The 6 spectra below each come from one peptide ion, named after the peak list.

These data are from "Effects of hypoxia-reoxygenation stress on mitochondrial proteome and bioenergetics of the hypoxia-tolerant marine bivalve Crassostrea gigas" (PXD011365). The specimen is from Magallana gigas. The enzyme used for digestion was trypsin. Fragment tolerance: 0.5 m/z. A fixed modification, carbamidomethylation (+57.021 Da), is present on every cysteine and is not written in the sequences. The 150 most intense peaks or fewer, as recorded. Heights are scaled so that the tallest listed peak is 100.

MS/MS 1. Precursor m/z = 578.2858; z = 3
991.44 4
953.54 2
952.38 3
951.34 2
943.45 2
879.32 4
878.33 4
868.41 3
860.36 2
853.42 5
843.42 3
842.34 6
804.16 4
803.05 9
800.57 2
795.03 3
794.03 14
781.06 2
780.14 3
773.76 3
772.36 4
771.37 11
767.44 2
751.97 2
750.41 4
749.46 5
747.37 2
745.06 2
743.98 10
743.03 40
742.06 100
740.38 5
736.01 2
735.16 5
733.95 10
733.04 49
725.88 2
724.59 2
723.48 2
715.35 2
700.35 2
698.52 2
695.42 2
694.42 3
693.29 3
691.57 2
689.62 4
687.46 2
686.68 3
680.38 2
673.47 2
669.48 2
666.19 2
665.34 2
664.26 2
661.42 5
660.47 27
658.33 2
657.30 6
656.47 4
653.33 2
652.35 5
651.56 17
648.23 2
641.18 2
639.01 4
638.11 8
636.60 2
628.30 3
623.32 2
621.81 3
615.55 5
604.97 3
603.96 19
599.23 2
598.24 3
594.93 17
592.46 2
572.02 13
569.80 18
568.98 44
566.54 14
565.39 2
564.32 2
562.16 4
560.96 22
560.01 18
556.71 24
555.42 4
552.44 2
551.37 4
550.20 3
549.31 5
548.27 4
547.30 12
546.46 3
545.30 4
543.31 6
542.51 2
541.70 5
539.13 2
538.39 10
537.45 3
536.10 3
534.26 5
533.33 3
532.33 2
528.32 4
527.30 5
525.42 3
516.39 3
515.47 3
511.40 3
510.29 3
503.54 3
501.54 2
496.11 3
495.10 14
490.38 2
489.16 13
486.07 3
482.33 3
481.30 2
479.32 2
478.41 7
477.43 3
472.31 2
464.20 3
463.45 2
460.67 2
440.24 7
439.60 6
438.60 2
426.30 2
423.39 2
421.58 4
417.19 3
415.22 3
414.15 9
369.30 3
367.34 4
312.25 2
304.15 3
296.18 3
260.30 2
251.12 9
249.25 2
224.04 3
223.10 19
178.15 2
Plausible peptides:
#1 SYYILSHVEHGYHK | 99%
Peak identities: 603.96 = y10(2+) | 660.47 = y11(2+) | 742.06 = y12(2+) | 251.12 = b2 | 414.15 = b3 | 527.30 = b4 | 794.03 = b13(2+) | 594.93 = y10-18(2+) | 651.56 = y11-18(2+) | 733.04 = y12-18(2+) | 223.10 = a2 | 415.22 = b3+i

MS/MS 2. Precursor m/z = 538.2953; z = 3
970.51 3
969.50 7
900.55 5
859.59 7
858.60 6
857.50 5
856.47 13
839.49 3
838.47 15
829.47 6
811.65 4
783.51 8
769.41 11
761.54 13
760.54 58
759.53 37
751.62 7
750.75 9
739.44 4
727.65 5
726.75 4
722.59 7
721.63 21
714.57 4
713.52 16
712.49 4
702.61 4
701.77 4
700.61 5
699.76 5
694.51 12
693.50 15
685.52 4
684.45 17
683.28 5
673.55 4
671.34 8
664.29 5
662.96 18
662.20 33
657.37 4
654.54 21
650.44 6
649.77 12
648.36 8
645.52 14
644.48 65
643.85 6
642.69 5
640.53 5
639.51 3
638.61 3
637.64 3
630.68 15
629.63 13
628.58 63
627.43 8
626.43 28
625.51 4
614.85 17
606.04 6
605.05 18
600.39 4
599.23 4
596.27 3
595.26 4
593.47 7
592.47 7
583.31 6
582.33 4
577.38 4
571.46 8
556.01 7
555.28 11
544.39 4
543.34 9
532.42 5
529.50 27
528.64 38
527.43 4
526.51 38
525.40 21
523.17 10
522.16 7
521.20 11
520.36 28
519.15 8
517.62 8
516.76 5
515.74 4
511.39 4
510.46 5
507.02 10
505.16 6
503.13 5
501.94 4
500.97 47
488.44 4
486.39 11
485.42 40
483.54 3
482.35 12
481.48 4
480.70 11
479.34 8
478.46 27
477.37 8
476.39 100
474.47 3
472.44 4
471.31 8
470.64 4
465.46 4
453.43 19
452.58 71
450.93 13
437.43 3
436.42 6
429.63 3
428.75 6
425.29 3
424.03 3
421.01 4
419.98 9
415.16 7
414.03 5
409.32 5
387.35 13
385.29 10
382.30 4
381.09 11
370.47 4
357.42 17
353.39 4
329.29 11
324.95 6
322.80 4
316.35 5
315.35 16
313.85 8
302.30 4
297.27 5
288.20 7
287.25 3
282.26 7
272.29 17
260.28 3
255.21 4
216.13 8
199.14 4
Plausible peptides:
#1 LCVPVGETITGTLPR | 99%
Peak identities: 272.29 = y2 | 385.29 = y3 | 543.34 = y5 | 644.48 = y6 | 858.60 = y8 | 523.17 = y10(2+) | 750.75 = y14(2+) | 626.43 = b6 | 856.47 = b8 | 485.42 = b9(2+) | 614.85 = b12(2+) | 525.40 = y5-18 | 419.98 = b8-18(2+) | 476.39 = b9-18(2+) | 544.39 = y5+i | 645.52 = y6+i | 857.50 = b8+i

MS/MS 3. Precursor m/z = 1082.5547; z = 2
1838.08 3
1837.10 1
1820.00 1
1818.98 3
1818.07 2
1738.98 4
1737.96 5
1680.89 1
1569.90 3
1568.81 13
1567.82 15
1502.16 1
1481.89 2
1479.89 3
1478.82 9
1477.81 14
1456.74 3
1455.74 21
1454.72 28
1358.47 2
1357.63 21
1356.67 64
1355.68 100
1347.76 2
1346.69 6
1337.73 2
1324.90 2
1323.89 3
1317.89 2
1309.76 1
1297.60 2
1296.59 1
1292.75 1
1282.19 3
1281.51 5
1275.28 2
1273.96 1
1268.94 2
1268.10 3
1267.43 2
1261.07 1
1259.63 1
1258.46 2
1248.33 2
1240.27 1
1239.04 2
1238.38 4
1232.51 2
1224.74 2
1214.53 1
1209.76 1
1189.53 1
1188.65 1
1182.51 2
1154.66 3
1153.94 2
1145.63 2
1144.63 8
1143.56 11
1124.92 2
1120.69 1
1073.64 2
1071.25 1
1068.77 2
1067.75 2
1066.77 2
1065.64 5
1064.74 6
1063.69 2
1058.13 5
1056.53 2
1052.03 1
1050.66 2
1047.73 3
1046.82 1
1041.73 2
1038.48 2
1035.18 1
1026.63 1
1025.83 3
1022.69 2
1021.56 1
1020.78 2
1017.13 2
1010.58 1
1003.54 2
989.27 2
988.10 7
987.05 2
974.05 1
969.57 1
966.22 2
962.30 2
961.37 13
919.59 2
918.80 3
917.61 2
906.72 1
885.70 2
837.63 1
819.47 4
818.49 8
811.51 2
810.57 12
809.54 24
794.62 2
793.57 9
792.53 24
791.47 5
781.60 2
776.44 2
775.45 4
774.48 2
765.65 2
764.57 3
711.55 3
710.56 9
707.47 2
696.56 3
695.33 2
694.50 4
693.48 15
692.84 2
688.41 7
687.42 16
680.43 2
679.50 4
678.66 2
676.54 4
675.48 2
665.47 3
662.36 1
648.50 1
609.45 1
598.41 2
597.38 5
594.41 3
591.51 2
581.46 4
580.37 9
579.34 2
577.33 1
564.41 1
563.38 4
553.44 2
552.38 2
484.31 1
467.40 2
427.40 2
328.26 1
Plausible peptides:
#1 NNVVGIIVPDPEVMPGWAEK | 99%
Peak identities: 687.42 = y6 | 818.49 = y7 | 1143.56 = y10 | 1355.68 = y12 | 1454.72 = y13 | 1567.82 = y14 | 1737.96 = y16 | 597.38 = b6 | 710.56 = b7 | 809.54 = b8 | 1346.69 = b13 | 1477.81 = b14 | 1818.98 = y17-18 | 580.37 = b6-17 | 693.48 = b7-17 | 791.47 = b8-18 | 792.53 = b8-17 | 781.60 = a8 | 581.46 = b6-17+i | 598.41 = b6+i | 688.41 = y6+i | 694.50 = b7-17+i | 711.55 = b7+i | 793.57 = b8-17+i | 810.57 = b8+i | 819.47 = y7+i | 1144.63 = y10+i | 1347.76 = b13+i | 1356.67 = y12+i | 1455.74 = y13+i | 1478.82 = b14+i | 1568.81 = y14+i | 1738.98 = y16+i

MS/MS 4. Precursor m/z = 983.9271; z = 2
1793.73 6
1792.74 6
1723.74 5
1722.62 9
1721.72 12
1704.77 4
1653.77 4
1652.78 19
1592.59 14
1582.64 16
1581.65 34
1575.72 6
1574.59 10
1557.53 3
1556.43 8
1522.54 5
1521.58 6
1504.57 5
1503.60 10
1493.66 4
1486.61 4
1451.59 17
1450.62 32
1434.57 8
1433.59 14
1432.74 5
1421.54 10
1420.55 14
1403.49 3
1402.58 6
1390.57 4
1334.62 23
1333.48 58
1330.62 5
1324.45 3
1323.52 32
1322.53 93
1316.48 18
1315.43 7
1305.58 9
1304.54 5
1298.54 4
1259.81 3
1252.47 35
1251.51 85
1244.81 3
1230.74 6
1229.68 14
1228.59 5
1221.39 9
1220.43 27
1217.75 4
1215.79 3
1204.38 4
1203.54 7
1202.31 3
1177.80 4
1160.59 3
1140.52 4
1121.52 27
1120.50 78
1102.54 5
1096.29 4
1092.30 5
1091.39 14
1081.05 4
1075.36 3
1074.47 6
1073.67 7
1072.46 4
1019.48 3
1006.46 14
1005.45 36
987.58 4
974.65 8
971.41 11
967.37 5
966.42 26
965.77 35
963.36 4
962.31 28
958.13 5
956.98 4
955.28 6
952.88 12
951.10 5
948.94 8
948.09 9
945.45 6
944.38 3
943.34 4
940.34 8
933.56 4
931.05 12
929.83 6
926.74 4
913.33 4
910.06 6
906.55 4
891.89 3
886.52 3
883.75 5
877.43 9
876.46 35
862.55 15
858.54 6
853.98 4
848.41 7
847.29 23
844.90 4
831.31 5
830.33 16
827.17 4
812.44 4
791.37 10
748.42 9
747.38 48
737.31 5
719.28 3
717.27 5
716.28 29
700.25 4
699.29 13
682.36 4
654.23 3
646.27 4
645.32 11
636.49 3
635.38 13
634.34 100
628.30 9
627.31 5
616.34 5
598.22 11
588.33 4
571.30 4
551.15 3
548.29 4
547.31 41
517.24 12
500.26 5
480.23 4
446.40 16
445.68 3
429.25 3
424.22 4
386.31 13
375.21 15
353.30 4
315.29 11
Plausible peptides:
#1 NEAAMQAMDEELSTAEAR | 99%
Peak identities: 375.21 = y3 | 446.40 = y4 | 547.31 = y5 | 634.34 = y6 | 747.38 = y7 | 876.46 = y8 | 1005.45 = y9 | 1120.50 = y10 | 1251.51 = y11 | 1322.53 = y12 | 1450.62 = y13 | 1581.65 = y14 | 791.37 = y14(2+) | 1652.78 = y15 | 862.55 = y16(2+) | 517.24 = b5 | 645.32 = b6 | 716.28 = b7 | 847.29 = b8 | 962.31 = b9 | 1091.39 = b10 | 1220.43 = b11 | 1333.48 = b12 | 1420.55 = b13 | 1521.58 = b14 | 1592.59 = b15 | 1721.72 = b16 | 1792.74 = b17 | 429.25 = y4-17 | 616.34 = y6-18 | 1102.54 = y10-18 | 1304.54 = y12-18 | 1305.58 = y12-17 | 1433.59 = y13-17 | 500.26 = b5-17 | 627.31 = b6-18 | 628.30 = b6-17 | 699.29 = b7-17 | 830.33 = b8-17 | 1315.43 = b12-18 | 1316.48 = b12-17 | 1402.58 = b13-18 | 1503.60 = b14-18 | 1574.59 = b15-18 | 548.29 = y5+i | 635.38 = y6+i | 646.27 = b6+i | 700.25 = b7-17+i | 717.27 = b7+i | 748.42 = y7+i | 831.31 = b8-17+i | 848.41 = b8+i | 877.43 = y8+i | 963.36 = b9+i | 1006.46 = y9+i | 1092.30 = b10+i | 1121.52 = y10+i | 1221.39 = b11+i | 1252.47 = y11+i | 1323.52 = y12+i | 1334.62 = b12+i | 1421.54 = b13+i | 1434.57 = y13-17+i | 1451.59 = y13+i | 1522.54 = b14+i | 1582.64 = y14+i | 1653.77 = y15+i | 1722.62 = b16+i | 1793.73 = b17+i

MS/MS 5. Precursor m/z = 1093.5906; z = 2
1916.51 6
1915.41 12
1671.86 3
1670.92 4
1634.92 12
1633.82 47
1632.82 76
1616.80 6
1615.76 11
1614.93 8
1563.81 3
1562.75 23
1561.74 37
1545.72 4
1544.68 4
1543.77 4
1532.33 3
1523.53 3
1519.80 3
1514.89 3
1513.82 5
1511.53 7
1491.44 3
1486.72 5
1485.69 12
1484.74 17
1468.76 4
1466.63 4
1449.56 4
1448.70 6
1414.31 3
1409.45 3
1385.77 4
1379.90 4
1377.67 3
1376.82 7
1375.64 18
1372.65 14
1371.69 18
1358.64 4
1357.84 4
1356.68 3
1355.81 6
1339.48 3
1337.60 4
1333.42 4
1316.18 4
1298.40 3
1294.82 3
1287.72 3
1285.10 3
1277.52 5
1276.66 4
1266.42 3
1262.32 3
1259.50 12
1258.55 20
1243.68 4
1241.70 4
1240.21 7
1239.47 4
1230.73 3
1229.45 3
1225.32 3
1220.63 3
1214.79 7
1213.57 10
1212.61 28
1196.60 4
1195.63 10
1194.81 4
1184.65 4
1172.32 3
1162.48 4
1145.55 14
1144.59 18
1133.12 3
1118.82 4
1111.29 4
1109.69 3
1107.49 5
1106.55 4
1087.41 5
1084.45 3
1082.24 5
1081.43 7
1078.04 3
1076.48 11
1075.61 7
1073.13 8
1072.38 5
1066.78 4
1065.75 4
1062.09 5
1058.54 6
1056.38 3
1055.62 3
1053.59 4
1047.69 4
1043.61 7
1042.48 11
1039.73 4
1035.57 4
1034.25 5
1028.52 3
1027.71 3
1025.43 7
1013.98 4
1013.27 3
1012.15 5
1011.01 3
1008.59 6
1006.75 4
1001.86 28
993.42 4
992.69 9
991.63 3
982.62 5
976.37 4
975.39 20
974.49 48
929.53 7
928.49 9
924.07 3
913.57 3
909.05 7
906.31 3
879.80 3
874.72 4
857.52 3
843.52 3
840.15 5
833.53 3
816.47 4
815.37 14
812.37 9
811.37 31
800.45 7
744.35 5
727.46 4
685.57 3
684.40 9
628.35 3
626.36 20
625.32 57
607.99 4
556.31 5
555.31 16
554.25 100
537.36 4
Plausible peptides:
#1 IAPYASVIINGIYWAPNAPR | 99%
Peak identities: 554.25 = y5 | 625.32 = y6 | 811.37 = y7 | 974.49 = y8 | 1144.59 = y10 | 1258.55 = y11 | 1371.69 = y12 | 1484.74 = y13 | 1670.92 = y15 | 815.37 = b8 | 928.49 = b9 | 1042.48 = b10 | 1212.61 = b12 | 1375.64 = b13 | 1561.74 = b14 | 1632.82 = b15 | 992.69 = y18-18(2+) | 684.40 = b7-18 | 1195.63 = b12-17 | 1543.77 = b14-18 | 1615.76 = b15-17 | 555.31 = y5+i | 626.36 = y6+i | 685.57 = b7-18+i | 812.37 = y7+i | 816.47 = b8+i | 975.39 = y8+i | 1043.61 = b10+i | 1145.55 = y10+i | 1196.60 = b12-17+i | 1213.57 = b12+i | 1259.50 = y11+i | 1372.65 = y12+i | 1376.82 = b13+i | 1485.69 = y13+i | 1562.75 = b14+i | 1616.80 = b15-17+i | 1633.82 = b15+i | 1671.86 = y15+i

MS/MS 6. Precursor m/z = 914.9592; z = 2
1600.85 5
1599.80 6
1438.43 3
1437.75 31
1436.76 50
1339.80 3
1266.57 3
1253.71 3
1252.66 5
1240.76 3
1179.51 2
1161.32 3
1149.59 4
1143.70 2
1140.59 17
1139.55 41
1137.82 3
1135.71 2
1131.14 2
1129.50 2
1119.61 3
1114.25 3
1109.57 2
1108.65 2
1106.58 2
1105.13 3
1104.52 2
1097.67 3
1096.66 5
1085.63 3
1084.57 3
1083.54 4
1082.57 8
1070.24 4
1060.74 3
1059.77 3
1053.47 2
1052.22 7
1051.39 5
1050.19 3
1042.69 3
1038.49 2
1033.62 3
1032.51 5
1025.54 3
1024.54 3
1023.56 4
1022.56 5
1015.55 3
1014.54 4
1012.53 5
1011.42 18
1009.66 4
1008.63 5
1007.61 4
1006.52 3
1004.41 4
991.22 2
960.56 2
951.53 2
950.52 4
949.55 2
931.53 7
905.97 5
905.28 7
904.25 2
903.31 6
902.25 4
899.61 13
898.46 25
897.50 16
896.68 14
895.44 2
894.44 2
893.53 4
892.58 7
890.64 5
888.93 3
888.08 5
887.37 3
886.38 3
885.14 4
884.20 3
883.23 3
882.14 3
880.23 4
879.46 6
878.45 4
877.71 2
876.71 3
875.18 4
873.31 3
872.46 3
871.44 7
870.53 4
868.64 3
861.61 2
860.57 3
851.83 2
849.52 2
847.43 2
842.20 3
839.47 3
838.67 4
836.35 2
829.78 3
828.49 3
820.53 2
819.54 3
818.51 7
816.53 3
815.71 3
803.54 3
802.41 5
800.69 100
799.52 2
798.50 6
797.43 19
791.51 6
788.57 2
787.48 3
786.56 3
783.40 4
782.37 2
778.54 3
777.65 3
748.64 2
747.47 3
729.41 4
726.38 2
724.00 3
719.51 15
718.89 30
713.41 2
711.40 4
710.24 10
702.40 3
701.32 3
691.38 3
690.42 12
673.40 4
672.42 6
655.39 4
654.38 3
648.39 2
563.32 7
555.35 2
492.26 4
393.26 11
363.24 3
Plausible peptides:
#1 TQYPSLGALTSFAETSR | 99%
Peak identities: 363.24 = y3 | 492.26 = y4 | 563.32 = y5 | 710.24 = y6 | 797.43 = y7 | 898.46 = y8 | 1011.42 = y9 | 1082.57 = y10 | 1139.55 = y11 | 1252.66 = y12 | 1339.80 = y13 | 1436.76 = y14 | 718.89 = y14(2+) | 1599.80 = y15 | 800.69 = y15(2+) | 393.26 = b3 | 690.42 = b6 | 747.47 = b7 | 818.51 = b8 | 931.53 = b9 | 1032.51 = b10 | 1119.61 = b11 | 1266.57 = b12 | 672.42 = b6-18 | 729.41 = b7-18 | 1014.54 = b10-18 | 691.38 = b6+i | 711.40 = y6+i | 798.50 = y7+i | 819.54 = b8+i | 899.61 = y8+i | 1012.53 = y9+i | 1033.62 = b10+i | 1083.54 = y10+i | 1140.59 = y11+i | 1253.71 = y12+i | 1437.75 = y14+i | 1600.85 = y15+i